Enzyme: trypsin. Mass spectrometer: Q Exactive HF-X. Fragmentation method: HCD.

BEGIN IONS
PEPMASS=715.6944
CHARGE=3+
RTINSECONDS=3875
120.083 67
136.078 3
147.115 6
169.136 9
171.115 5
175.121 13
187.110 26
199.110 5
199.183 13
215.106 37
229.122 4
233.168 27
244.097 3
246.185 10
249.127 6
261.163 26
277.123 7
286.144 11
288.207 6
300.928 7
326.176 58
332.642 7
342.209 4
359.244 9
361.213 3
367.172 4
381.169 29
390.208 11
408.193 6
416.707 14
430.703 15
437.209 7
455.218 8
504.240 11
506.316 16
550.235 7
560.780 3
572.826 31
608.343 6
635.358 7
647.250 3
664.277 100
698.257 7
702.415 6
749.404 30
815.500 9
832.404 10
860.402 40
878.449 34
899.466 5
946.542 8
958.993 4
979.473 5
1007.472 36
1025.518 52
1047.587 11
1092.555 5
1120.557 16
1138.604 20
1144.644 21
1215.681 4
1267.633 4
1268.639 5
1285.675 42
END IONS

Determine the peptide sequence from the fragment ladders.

Precursor at m/z 715.6944 and 3+, hence neutral mass 2144.061 Da.

Series: y; read from: C-terminus; start: water plus a proton (19.018):
y1 175.121: +156.103 = R
y2 288.207: +113.086 = L/I
y3 359.244: +71.037 = A
y4 506.316: +147.072 = F
y5 635.358: +129.042 = E
y6 749.404: +114.046 = N
y7 878.449: +129.045 = E
y8 1025.518: +147.069 = F
y9 1138.604: +113.086 = L/I
y10 1285.675: +147.071 = F
Mass difference, last y ion to MH+: 859.39 = a stretch of undetermined residues

b ions, from the N-terminus, starting at a proton (1.007):
b? 550.235: +549.228 = a stretch of undetermined residues
b? 664.277: +114.042 = N
b? 860.402: +196.125 = maybe P + V; order not shown
b? 1007.472: +147.070 = F
b? 1120.557: +113.085 = L/I
b? 1267.633: +147.076 = F

What the steps support is <gap 549.228>N<gap 196.125>FLFENEFALR; they leave the rest open. Any L could be I.

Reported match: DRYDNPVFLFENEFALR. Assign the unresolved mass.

549.228 Da is DRYD, whose residues add up to 549.218.
196.125 Da is PV, whose residues add up to 196.121.
Its calculated mass is 2144.033 Da, and the precursor gives 2144.061.

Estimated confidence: confident, 99%
Explained peaks: 120.083 [imm F], 136.078 [imm Y], 175.121 [y1], 233.168 [internal FL-CO], 244.097 [internal EN], 249.127 [internal FE-CO], 261.163 [internal FL], 277.123 [internal FE], 288.207 [y2], 332.642 [b5++], 359.244 [y3], 381.169 [b6++], 390.208 [internal LFE], 430.703 [b7++], 504.240 [b8++], 506.316 [y4], 550.235 [b4], 560.780 [b9++], 635.358 [y5], 647.250 [b5-NH3], 664.277 [b5], 749.404 [y6], 832.404 [a7], 860.402 [b7], 878.449 [y7], 979.473 [a8], 1007.472 [b8], 1025.518 [y8], 1092.555 [a9], 1120.557 [b9], 1138.604 [y9], 1267.633 [b10], 1268.639 [y10-NH3], 1285.675 [y10]